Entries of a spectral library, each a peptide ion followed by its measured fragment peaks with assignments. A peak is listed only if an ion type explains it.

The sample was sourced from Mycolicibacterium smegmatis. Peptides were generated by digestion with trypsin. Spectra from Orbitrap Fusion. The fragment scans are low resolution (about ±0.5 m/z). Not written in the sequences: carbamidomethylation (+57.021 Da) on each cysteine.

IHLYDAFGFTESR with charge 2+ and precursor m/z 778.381
251.2 <1000>[b2]  1305.6 <528>[y11]  1192.6 <518>[y10]  364.2 <425>[b3]  223.2 <377>[a2]  914.5 <292>[y8]
136.1 <230>[immonium Y]  175.1 <222>[y1]  1029.4 <211>[y9]  157.1 <204>[y1-18]  1306.6 <196>[y11 isotope]  1193.5 <176>[y10 isotope]
843.5 <145>[y7]  696.4 <121>[y6]  722.2 <116>[y12^2+]  915.4 <93>[y8 isotope]  373.2 <80>[y3-18]
Confidence in the match: almost certain, 99%

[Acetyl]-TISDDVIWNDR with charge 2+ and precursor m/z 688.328
590.2 <1000>[y4]  239.1 <796>[b2-18]  703.4 <782>[y5]  1119.5 <639>[y9]  159.1 <577>[immonium W]  175.2 <531>[y1]
917.5 <381>[y7]  591.2 <346>[y4 isotope]  431.2 <311>[a4]  802.5 <307>[y6]  918.4 <274>[y7 isotope]  1120.4 <258>[y9 isotope]
1032.5 <249>[y8]  257.2 <231>[b2]  344.2 <225>[b3]  404.2 <224>[y3]  704.4 <193>[y5 isotope]  441.3 <183>[b4-18]
574.3 <183>[b5]  316.3 <181>[a3]  157.1 <155>[y1-18]
Confidence in the match: almost certain, 99%

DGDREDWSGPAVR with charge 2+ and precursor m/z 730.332
672.8 <1000>[y12^2+]  175.1 <390>[y1]  772.4 <375>[y7]  721.8 <337>[prec-18^2+]  586.7 <310>[y10^2+]  688.3 <246>[b6]
499.4 <111>[y5]  573.2 <84>[b5]  887.5 <77>[y8]  689.3 <74>[b6 isotope]  257.2 <72>[y2-17]  427.3 <68>[b4-17]
173.2 <64>[b2]  773.4 <59>[y7 isotope]  961.5 <57>[b8]  1018.4 <55>[b9]  1285.4 <51>[b12]  1016.5 <48>[y9]
556.2 <44>[b5-17]  1186.7 <33>[b11]  1017.4 <33>[y9 isotope]  425.3 <33>[y4-17]  1257.6 <32>[a12]  857.3 <28>[b7-17]
Confidence in the match: almost certain, 99%